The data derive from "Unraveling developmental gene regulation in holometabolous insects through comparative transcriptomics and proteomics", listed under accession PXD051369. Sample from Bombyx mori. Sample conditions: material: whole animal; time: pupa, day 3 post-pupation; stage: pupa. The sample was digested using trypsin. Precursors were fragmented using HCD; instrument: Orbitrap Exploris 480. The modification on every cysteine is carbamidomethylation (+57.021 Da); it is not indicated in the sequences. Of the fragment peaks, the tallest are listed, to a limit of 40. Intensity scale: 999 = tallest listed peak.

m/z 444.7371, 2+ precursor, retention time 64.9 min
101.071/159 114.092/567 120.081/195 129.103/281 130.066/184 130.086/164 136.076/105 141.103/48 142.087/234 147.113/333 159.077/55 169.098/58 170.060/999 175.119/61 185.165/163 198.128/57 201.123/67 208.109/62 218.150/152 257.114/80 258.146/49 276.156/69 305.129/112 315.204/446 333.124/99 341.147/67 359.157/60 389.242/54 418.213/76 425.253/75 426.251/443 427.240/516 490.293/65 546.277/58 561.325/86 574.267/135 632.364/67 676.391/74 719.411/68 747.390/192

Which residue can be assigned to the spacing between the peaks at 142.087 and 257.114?
Observed 115.027, residue mass 115.027, matched to aspartate (D).

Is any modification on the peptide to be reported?
Yes, it is modified: acetylation on the N-terminus.

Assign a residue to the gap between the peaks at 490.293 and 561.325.
A difference of 71.032 is observed; it matches alanine (A), residue mass 71.037.

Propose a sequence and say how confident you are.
{"[+42.0106]-VDAATLEK": "99%"}

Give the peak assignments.
a1	114.092
y1	147.113
y1-H2O	129.103
b1	142.087
y7	747.390
y1-NH3	130.086
y5	561.325
b2	257.114
y2	276.156
y6	632.364
y4	490.293
internal-DAAT	359.157
y3	389.242
y2-H2O	258.146

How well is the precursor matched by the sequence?
The computed m/z is 444.7373; the error is therefore -0.4 ppm.